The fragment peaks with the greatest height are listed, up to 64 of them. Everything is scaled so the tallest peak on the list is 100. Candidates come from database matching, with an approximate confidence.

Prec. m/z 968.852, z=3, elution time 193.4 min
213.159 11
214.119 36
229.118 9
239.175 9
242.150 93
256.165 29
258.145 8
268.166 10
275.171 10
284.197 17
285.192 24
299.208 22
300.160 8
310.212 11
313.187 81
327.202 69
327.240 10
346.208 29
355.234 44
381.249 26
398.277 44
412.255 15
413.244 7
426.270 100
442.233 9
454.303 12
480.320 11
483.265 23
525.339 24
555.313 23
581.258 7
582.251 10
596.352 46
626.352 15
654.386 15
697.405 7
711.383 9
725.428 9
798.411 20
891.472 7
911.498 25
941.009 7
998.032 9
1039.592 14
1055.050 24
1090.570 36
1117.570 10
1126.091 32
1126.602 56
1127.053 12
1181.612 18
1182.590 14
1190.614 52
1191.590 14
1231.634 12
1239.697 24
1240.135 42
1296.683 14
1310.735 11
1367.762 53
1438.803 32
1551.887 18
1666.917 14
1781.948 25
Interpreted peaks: 426.27 b5 | 242.15 b3 | 313.19 b4 | 327.20 AAAL internal | 1126.60 y22++ 13C | 1367.76 y13 | 1190.61 y23++ | 596.35 y5 | 398.28 a5 | 355.23 AALV internal | 1240.14 y24++ | 214.12 NV internal | 1090.57 y21++ | 1126.09 y22++ | 1438.80 y14 | 256.17 AAL internal | 346.21 y3 | 1781.95 y17 | 911.50 y8 | 1239.70 y11 | 285.19 a4 | 1055.05 y20++ | 525.34 b6 | 483.27 y4 | 798.41 y7 | 1551.89 y15 | 1181.61 y23-H2O++ | 284.20 ALV internal | 654.39 b7 | 1296.68 y25++ | 1039.59 y9 | 1666.92 y16 | 1231.63 y24-NH3++ | 1310.74 y12 | 213.16 LV internal | 1117.57 y22-NH3++ | 275.17 y2 | 725.43 b8 | 229.12 VE internal | 711.38 y6 | 998.03 y19++ | 258.15 y2-NH3 | 891.47 y17++ | 941.01 y18++
Candidate peptides:
* VAAALVEAANNVDDLAGALSKLSDLHAQK	confident
Chemical formula: C125H210N36O43; Intensity explained: 84%; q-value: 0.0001; Observed mass: 2903.534 Da; Residues whose order the peaks leave open: V1-A3, L19-S20, Q28-K29

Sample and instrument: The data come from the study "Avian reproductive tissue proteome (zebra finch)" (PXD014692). Species: Taeniopygia guttata. Conditions of this sample: run type: fraction series; extract: RIPA buffer protein extract, SDS-PAGE in-gel tryptic digest. Enzyme used for proteolysis: trypsin. Mass spectrometer Q Exactive, fragmentation HCD.